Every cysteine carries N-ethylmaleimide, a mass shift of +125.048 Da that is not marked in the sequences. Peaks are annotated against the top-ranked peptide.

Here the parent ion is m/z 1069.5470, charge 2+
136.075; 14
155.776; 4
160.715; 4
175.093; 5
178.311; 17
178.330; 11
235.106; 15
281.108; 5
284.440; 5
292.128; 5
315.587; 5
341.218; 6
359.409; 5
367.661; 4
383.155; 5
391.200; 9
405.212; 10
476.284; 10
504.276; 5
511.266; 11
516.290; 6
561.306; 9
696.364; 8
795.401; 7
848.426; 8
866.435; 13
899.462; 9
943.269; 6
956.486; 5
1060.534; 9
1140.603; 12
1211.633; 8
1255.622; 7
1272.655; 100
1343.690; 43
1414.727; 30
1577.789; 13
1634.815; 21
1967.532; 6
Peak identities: 511.266 y5+; 1272.655 y12+; 1343.690 y13+; 1414.727 y14+; 1577.789 y15+; 1634.815 y16+; 235.106 b2+; 391.200 b4+; 504.276 b5+; 561.306 b6+; 795.401 b8+; 866.435 b9+; 1255.622 y12-NH3+; 848.426 b9-H2O+; 476.284 a5+; 1060.534 precursor-H2O++; 292.128 int(GYA); 341.218 int(AVGL); 405.212 int(LGYA); 136.075 imm. Y
Best match: YAVGLGYAAPSYTVTLHGLAN (confidence 0.90)
Mods: none | Formula: C99H148N24O29 | Mass error: -2.3 ppm | Intensity explained: 73% | Backbone bonds with an ion: 8 of 20 | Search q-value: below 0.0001 | Neutral mass: 2137.079 Da | Stretches of unproven order: Y1-A2, V3-G4, P10-L16, H17-N21

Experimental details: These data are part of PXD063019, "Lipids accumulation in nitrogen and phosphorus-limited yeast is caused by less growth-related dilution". Organisms in this study: Yarrowia lipolytica and Rhodotorula toruloides. Experimental condition: strain: IFO0880; material: cells; method: label-free data-dependent acquisition, Orbitrap Fusion Lumos. Enzyme: trypsin. Fragmentation was done with HCD.